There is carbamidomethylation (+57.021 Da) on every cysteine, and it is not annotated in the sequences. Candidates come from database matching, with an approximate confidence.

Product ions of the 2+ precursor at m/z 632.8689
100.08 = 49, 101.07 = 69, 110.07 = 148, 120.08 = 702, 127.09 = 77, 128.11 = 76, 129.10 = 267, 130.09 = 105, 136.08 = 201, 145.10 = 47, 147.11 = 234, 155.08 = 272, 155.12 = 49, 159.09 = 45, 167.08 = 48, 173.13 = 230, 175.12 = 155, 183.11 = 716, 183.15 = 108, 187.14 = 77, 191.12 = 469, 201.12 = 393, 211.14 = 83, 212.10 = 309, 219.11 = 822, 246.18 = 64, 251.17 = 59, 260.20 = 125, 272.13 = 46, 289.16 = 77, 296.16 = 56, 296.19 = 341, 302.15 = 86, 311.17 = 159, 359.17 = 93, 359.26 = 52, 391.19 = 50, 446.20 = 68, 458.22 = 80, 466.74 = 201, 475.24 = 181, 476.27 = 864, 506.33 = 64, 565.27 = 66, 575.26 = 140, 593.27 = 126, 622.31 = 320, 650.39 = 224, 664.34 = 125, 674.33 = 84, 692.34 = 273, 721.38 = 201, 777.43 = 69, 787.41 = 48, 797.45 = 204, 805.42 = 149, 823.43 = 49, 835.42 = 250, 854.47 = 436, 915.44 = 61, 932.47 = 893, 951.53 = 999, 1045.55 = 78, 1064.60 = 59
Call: VTLPGFGSFVLK
Confidence: very high, 99%
Modifications: none; Chemical formula: C62H97N13O15; Monoisotopic mass: 1263.7227 Da; Precursor error: +0.4 ppm; Matched intensity: 52%; Bond coverage: 9 of 11; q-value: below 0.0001; Protein match: Uncharacterized protein (PTTT1_LOCUS31731, A0A8J9T6X2); Protein positions: 40-51; Order taken from the database: V1-T2, G7-S8
Fragment annotation:
m/z 120.08: imm(F)
m/z 127.09: internal PG-CO
m/z 129.10: y1-H2O
m/z 130.09: y1-NH3
m/z 147.11: y1
m/z 155.08: internal PG
m/z 173.13: a2
m/z 183.11: b2-H2O
m/z 183.15: internal LP-CO
m/z 201.12: b2
m/z 211.14: internal LP
m/z 260.20: y2
m/z 296.19: b3-H2O
m/z 302.15: internal PGF
m/z 359.17: internal PGFG
m/z 359.26: y3
m/z 446.20: internal PGFGS
m/z 476.27: y9++
m/z 506.33: y4
m/z 593.27: internal PGFGSF
m/z 650.39: y6
m/z 797.45: y7
m/z 854.47: y8
m/z 951.53: y9
m/z 1064.60: y10
Likely also present: FALPNVFWNR (2+), giving y1 175.12, b2 219.11, y2 289.16, y3 475.24, y4 622.31, y5 721.38, y6 835.42, y7 932.47, y8 1045.55

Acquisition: The analysed material came from Phaeodactylum tricornutum. Digested with trypsin. Instrument used: Q Exactive Plus.